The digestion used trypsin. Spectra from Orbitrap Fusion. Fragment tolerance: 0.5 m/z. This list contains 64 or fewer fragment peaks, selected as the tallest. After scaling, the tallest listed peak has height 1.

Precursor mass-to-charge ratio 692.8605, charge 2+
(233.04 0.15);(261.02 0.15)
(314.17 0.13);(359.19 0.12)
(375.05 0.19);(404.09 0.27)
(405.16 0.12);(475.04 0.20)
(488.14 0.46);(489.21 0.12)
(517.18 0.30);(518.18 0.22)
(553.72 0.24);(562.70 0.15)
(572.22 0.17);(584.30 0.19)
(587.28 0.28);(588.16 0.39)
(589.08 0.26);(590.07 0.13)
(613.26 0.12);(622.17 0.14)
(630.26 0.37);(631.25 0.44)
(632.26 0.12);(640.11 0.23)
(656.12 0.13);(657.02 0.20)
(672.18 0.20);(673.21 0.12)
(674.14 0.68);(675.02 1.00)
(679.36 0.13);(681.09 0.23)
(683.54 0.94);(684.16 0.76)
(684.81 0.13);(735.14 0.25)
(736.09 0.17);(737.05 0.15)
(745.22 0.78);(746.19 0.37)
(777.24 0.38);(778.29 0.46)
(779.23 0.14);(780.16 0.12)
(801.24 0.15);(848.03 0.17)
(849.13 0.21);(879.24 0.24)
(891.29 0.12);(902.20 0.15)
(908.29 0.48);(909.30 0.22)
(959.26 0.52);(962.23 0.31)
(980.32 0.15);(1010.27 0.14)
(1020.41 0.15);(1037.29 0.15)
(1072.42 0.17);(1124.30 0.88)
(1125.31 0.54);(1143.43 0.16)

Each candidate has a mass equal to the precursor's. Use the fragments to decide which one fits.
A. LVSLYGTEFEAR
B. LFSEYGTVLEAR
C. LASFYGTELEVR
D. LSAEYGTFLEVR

The answer is B. Matches (b and y ions) = 4 for A, 11 for B, 1 for C and 0 for D.

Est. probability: 0.99
Matched peaks:
375.05,y3+
488.14,y4+
587.28,y5+
745.22,y7+
908.29,y8+
1037.29,y9+
1124.30,y10+
562.70,y10++
261.02,b2+
640.11,b5+
1010.27,b9+
891.29,y8-NH3+
622.17,b5-H2O+
879.24,b8-H2O+
233.04,a2+
683.54,prec-H2O++
489.21,y4+ iso1
746.19,y7+ iso1
909.30,y8+ iso1
1125.31,y10+ iso1